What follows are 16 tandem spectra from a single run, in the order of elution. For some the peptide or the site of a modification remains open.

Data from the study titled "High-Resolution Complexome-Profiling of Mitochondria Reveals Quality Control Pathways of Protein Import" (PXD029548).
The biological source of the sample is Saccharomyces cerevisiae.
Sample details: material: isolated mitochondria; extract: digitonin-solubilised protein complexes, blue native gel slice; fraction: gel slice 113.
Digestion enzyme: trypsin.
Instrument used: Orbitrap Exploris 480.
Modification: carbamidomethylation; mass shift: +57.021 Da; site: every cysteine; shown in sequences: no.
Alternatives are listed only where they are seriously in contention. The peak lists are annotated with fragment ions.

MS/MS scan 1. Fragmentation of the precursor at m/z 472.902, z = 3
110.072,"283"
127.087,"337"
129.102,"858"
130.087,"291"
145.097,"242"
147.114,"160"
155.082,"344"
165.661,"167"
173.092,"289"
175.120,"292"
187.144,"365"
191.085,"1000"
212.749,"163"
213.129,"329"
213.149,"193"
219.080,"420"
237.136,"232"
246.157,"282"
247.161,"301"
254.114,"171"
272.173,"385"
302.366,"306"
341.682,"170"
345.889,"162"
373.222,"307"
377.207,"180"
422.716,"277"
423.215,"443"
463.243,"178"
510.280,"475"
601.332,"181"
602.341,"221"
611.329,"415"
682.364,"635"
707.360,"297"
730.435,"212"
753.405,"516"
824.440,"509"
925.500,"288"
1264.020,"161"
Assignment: unknown

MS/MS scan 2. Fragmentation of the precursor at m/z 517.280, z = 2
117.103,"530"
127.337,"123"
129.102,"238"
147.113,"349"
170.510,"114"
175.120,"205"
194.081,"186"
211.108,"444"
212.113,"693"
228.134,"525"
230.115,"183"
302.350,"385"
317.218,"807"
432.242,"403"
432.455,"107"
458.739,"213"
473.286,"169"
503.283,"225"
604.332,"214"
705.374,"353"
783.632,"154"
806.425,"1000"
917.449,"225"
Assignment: no reliable match

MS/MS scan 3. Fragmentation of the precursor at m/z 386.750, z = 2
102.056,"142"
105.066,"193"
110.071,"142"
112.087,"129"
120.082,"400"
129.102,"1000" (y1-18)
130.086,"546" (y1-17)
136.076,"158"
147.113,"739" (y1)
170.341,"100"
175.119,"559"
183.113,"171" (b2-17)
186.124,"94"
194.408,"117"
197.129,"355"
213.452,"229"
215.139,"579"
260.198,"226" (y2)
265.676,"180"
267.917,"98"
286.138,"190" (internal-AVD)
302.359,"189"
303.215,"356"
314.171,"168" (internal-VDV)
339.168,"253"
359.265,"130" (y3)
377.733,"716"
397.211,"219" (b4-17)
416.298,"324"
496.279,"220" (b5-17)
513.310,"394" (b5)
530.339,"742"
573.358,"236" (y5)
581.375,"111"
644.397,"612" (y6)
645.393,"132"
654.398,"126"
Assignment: KAVDVLK
Assignment confidence: 0.90
Molecular formula: C35H65N9O10
Theoretical neutral mass: 771.4854 Da
Intensity explained: 43%
Bonds covered: 5 of 6
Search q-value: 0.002
Taxon: Saccharomyces cerevisiae

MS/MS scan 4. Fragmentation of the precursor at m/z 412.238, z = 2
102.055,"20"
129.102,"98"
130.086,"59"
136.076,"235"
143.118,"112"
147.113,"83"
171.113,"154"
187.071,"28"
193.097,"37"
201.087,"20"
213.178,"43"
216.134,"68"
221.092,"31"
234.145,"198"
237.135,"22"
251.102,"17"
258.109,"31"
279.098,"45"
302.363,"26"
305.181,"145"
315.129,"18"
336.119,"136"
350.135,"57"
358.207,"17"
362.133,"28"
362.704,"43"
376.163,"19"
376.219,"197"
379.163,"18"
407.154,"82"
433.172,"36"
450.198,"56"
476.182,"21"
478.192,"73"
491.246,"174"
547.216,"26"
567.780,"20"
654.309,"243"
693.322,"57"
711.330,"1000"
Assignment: no peptide assigned
Part of the spectrum fits: IGYDAASK (2+, m/z 412.71): y1 at 147.113 | b2 at 171.113 | y2 at 234.145 | y3 at 305.181 | y4 at 376.219 | y5 at 491.246 | y6 at 654.309 | y7 at 711.330

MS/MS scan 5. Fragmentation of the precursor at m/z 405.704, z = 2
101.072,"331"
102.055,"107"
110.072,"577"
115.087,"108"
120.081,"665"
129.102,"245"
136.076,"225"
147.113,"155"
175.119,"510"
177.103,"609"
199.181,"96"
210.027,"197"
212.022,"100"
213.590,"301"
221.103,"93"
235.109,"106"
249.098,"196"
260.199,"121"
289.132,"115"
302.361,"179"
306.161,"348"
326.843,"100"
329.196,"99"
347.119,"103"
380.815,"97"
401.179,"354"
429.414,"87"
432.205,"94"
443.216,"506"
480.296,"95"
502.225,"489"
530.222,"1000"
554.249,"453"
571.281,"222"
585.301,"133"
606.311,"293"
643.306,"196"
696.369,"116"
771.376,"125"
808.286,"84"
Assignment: no confident match

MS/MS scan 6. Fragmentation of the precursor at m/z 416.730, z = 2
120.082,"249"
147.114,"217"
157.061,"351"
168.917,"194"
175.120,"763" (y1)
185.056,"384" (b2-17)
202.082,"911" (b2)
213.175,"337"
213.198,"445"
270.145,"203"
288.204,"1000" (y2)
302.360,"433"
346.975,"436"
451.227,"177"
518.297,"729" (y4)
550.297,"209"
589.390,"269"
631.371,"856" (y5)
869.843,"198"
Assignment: SNLTEIR
Assignment confidence: 0.75

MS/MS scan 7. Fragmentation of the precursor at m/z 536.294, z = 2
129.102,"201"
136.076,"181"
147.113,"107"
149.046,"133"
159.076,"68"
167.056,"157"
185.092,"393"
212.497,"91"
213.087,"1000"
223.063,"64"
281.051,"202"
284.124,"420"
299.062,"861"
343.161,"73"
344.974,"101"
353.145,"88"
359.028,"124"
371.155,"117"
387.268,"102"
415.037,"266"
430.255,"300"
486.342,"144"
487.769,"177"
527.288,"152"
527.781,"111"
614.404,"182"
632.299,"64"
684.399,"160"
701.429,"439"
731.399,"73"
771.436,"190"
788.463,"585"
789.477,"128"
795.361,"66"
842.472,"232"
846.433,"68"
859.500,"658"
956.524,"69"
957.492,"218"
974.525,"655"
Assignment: no confident match

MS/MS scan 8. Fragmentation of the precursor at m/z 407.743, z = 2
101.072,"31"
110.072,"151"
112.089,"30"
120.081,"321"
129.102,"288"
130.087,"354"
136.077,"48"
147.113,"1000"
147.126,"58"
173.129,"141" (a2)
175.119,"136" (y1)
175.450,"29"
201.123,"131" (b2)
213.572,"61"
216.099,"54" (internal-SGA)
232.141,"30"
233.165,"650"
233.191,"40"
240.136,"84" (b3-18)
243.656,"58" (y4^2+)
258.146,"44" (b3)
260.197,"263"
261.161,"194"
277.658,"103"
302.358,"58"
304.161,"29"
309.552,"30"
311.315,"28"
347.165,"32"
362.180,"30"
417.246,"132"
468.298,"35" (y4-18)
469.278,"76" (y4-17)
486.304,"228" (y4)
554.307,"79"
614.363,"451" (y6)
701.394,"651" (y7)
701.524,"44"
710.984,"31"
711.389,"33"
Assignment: ISGAPTLR
Assignment confidence: 0.80

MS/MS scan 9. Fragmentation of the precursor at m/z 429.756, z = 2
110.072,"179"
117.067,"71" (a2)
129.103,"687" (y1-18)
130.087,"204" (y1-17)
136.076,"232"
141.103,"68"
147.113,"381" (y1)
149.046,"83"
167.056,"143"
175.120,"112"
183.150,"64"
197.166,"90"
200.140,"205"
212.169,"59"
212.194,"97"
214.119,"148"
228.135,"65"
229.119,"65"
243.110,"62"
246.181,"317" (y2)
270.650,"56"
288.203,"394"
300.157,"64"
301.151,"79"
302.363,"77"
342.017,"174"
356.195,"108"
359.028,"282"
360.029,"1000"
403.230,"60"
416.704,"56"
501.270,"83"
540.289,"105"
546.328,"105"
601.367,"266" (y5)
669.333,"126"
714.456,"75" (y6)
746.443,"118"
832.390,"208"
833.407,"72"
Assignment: GSINQIVK
Assignment confidence: 0.80

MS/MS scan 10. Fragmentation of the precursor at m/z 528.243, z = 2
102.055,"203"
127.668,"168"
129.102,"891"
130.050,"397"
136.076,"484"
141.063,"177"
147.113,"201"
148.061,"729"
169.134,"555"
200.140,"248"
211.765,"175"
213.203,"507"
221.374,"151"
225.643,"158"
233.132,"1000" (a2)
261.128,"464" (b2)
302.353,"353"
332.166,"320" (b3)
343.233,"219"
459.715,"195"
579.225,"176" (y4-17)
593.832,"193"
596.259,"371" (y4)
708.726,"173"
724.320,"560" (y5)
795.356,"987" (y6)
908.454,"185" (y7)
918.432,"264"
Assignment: M[Oxidation]LAQNFCR
Assignment confidence: 0.80

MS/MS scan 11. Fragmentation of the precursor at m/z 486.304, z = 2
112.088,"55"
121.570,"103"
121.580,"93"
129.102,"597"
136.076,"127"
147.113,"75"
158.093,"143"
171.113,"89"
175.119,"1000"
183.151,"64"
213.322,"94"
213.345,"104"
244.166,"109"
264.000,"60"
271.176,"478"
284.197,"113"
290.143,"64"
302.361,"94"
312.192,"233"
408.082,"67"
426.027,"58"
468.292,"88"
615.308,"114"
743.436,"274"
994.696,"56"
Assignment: no reliable match

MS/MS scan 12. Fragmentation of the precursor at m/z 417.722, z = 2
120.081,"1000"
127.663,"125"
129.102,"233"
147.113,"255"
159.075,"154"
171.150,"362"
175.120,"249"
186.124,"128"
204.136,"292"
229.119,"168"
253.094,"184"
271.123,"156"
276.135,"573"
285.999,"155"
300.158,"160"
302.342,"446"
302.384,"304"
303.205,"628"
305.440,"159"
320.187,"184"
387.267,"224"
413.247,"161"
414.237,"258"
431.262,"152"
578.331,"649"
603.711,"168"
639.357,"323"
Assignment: not identified

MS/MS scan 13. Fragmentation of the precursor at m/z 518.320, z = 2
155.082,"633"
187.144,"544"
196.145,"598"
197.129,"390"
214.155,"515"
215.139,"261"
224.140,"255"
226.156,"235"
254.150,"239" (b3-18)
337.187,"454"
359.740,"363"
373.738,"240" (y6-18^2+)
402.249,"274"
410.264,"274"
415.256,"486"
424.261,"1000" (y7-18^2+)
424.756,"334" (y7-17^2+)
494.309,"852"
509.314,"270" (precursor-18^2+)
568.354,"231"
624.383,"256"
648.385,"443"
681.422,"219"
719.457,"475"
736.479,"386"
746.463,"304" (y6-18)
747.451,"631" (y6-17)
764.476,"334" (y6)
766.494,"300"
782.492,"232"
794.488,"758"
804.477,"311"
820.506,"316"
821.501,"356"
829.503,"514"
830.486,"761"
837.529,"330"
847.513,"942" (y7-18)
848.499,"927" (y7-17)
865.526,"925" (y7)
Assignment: GLTRSVKFK
Assignment confidence: 0.65

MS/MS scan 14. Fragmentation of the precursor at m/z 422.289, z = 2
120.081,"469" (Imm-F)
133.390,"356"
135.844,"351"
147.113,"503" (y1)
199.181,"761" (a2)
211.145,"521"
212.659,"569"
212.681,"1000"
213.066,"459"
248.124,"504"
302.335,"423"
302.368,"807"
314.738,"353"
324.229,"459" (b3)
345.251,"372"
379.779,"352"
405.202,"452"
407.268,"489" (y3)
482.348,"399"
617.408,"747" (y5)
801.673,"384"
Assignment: IIPILFK
Assignment confidence: 0.35

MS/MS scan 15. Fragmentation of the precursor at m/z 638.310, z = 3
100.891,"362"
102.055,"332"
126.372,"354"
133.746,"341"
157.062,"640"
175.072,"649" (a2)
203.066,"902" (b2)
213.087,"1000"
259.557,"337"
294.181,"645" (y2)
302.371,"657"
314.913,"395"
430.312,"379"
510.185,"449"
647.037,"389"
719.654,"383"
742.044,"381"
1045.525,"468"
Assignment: SDSDSLSRDDISDLLFK
Assignment confidence: 0.40

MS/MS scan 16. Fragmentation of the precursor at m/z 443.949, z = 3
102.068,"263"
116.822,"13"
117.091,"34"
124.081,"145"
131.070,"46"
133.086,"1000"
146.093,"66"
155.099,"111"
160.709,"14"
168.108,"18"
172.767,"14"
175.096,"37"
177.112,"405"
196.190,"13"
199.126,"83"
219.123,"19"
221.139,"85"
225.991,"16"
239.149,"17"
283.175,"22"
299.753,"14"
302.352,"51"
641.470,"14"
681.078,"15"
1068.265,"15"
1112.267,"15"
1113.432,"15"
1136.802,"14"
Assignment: no reliable match